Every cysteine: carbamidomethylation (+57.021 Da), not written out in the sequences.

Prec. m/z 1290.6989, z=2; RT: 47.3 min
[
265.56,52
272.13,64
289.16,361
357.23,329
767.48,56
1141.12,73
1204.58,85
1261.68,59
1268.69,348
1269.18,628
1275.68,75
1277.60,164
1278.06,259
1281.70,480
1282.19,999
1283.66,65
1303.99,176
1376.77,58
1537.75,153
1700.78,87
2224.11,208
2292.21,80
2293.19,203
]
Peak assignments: 289.16 = y2; 1204.58 = y11; 1537.75 = y14; 357.23 = b3; 767.48 = b7; 1376.77 = b12; 2292.21 = b21; 272.13 = y2-NH3; 1281.70 = precursor-H2O++; 1282.19 = precursor-NH3++
Rank 1: ISRPTVLLYGLYGSTQLSRADNR, probability 60%; or something unlisted, probability 40%
Observed mass: 2579.383 Da

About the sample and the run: The sample was obtained from Burkholderia sp. H5.7(2011). Sample conditions: strain: SRS-46; genome: SAMN08567954; material: cells; treatment: untreated (no uranium); dose: 0 µM uranium; time: 1 day; medium: 4 M medium with 0.04% yeast extract. The digest was prepared with trypsin. These spectra were measured on Q Exactive.